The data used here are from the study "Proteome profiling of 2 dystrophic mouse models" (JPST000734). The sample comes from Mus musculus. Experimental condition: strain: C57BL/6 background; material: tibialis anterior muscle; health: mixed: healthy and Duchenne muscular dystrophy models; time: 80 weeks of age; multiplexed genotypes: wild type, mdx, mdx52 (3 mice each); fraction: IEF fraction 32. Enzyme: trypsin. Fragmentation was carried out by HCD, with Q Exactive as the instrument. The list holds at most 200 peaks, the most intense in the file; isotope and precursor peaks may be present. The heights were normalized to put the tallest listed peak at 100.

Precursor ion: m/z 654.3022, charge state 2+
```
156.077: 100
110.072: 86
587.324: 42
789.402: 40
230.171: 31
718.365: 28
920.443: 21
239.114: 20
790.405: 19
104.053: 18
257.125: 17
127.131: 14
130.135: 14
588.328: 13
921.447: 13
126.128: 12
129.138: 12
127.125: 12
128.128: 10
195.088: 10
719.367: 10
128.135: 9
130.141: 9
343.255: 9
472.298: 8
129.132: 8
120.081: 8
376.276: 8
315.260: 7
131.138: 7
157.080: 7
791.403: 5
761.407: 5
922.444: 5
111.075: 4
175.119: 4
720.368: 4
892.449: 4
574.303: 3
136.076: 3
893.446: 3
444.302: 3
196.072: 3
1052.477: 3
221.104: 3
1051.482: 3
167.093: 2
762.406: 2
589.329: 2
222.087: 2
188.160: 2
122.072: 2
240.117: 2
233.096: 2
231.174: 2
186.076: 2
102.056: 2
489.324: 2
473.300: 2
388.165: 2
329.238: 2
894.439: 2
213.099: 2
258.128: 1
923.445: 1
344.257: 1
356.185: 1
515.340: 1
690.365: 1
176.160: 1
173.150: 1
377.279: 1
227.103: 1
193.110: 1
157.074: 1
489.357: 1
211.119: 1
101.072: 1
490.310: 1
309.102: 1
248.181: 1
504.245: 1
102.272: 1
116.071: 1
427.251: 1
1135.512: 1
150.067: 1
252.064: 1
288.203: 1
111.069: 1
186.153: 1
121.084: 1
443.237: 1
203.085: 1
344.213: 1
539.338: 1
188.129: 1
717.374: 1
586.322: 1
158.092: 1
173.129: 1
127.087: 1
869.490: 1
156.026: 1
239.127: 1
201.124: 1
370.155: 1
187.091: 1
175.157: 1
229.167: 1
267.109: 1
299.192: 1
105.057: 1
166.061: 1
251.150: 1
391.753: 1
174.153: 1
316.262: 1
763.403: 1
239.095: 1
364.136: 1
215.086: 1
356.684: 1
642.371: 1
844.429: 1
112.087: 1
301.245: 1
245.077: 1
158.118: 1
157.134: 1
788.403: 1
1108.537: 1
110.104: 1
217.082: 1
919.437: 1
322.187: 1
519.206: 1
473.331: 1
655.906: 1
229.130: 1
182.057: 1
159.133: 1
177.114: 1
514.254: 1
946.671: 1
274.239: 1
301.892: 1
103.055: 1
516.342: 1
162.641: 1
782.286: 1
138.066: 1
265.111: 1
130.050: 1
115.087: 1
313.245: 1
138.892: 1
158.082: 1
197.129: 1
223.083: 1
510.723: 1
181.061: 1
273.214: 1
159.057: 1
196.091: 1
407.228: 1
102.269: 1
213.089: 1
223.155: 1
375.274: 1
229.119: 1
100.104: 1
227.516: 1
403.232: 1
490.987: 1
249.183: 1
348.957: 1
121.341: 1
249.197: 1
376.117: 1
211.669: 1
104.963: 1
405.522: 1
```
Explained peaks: 156.077 y1, 257.125 y2, 388.165 y3, 519.206 y4, 343.255 b1, 472.298 b2, 587.324 b3, 718.365 b4, 789.402 b5, 920.443 b6, 1051.482 b7, 138.066 y1-H2O, 239.114 y2-H2O, 370.155 y3-H2O, 315.260 a1, 444.302 a2, 690.365 a4, 761.407 a5, 892.449 a6, 203.085 internal-MA, 215.086 internal-MT-H2O, 217.082 internal-ED-CO, 233.096 internal-MT, 245.077 internal-ED, 364.136 internal-MMT, 376.117 internal-EDM, 102.056 imm. E, 104.053 imm. M, 110.072 imm. H, 230.171 whole tag, 126.128 reporter, 127.125 reporter, 127.131 reporter, 128.128 reporter, 128.135 reporter, 129.132 reporter, 129.138 reporter, 130.135 reporter, 130.141 reporter, 131.138 reporter, 105.057 imm. M 13C, 111.075 imm. H 13C, 157.080 y1 13C, 158.082 y1 13C2, 231.174 whole tag 13C, 240.117 y2-H2O 13C, 258.128 y2 13C, 316.262 a1 13C, 344.257 b1 13C, 473.300 b2 13C, 588.328 b3 13C, 589.329 b3 13C2, 719.367 b4 13C, 720.368 b4 13C2, 762.406 a5 13C, 763.403 a5 13C2, 790.405 b5 13C, 791.403 b5 13C2, 893.446 a6 13C, 921.447 b6 13C, 922.444 b6 13C2, 923.445 b6 13C3, 1052.477 b7 13C
Candidates:
1. [TMT6plex]-IEDMAMMTH, 0.50
2. [TMT6plex]-LEDMAMMTH, 0.50